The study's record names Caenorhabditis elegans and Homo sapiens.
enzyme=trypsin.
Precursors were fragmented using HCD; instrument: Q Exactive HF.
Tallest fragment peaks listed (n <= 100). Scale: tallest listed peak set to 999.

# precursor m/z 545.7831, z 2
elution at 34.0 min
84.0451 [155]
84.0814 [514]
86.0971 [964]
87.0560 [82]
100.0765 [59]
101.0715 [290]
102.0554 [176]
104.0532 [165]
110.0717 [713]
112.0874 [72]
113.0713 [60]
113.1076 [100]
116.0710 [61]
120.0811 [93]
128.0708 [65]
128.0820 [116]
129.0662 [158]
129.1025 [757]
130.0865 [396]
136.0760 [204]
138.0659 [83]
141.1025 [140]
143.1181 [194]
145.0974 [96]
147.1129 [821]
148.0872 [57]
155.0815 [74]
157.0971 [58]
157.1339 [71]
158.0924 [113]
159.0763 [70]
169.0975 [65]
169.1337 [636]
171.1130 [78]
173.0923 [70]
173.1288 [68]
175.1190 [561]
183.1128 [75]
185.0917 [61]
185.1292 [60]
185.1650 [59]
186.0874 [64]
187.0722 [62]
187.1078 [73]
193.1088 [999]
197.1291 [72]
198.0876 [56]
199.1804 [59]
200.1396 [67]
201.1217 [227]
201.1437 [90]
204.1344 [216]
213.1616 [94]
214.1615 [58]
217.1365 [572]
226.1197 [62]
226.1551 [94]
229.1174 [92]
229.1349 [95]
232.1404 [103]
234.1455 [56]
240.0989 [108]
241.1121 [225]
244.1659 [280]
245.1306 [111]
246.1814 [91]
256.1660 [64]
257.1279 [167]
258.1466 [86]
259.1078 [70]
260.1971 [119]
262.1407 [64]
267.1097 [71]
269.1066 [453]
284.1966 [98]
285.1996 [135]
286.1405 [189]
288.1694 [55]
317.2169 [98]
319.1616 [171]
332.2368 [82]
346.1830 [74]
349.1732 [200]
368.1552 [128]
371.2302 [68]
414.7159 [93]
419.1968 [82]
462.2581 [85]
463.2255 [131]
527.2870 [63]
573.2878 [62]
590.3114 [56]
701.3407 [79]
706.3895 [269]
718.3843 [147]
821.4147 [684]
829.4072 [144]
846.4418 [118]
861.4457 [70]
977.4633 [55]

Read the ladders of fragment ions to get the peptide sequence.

A precursor at m/z 545.7831 with charge 2+ means a neutral mass of 1089.552 Da.

The y ions, taken from the C-terminus, build up from water plus a proton (19.018):
y1 147.1129: +128.0951 = K
y2 262.1407: +115.0278 = D
y3 349.1732: +87.0325 = S
y4 462.2581: +113.0849 = L/I
y5 590.3114: +128.0533 = Q
y6 718.3843: +128.0729 = Q
y7 846.4418: +128.0575 = Q
y8 977.4633: +131.0215 = M
Whole peptide (MH+) minus the last y ion: 113.10 = L/I

b-ion ladder, read starting at the N-terminus, from a single proton (1.007):
b2 245.1306: +244.1233 = a gap that could be F + P, or L/I + M
b? 829.4072: +584.2766 = a gap, not read here
From the last b ion up to MH+ less water: 243.14 = a gap that could be D + K, or R + S

The spectrum is assigned to LMQQQISDK, calculated mass 1089.549 Da. The ladders do not distinguish L from I.

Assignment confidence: firm
Peak labels: 84.0451 = immonium Q-NH3, 84.0814 = immonium K-NH3, 86.0971 = immonium L/I, 101.0715 = immonium Q, 104.0532 = immonium M, 129.1025 = y1-H2O, 130.0865 = y1-NH3, 147.1129 = y1, 217.1365 = a2, 245.1306 = b2, 262.1407 = y2, 349.1732 = y3, 414.7159 = y7-H2O++, 462.2581 = y4, 573.2878 = y5-NH3, 590.3114 = y5, 701.3407 = y6-NH3, 718.3843 = y6, 829.4072 = b7, 846.4418 = y7, 977.4633 = y8